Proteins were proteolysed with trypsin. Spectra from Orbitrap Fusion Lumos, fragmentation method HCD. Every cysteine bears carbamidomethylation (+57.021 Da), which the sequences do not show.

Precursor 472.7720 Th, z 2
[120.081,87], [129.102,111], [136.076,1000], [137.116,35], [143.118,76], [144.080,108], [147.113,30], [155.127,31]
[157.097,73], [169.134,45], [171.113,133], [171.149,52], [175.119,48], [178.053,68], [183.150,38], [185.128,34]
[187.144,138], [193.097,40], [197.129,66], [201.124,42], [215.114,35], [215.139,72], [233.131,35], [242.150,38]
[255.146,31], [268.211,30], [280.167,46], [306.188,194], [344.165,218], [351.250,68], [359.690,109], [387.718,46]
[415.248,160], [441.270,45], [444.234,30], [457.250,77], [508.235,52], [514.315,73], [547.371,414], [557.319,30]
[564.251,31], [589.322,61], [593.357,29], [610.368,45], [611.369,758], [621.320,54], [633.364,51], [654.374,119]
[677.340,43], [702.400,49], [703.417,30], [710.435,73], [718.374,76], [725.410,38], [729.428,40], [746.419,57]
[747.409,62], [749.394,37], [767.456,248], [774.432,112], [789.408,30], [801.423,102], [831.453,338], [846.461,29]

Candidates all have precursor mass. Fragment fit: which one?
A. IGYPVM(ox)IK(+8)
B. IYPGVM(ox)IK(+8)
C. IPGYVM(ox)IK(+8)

A fits best. Count of matched b and y ions: 11 for A, 6 for B and 6 for C.

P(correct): 0.99
Ions assigned:
136.076: immonium Y
611.369: y5
547.371: y5-CH4SO
831.453: y7
767.456: y7-CH4SO
344.165: internal PVM(ox)
306.188: y5²⁺
415.248: y3
171.113: b2
774.432: y6
457.250: internal PVM(ox)I
143.118: a2
514.315: y4
710.435: y6-CH4SO
351.250: y3-CH4SO
197.129: internal PV
387.718: y6²⁺
169.134: internal PV-CO
677.340: b6
137.116: y1-H2O
155.127: y1
268.211: y2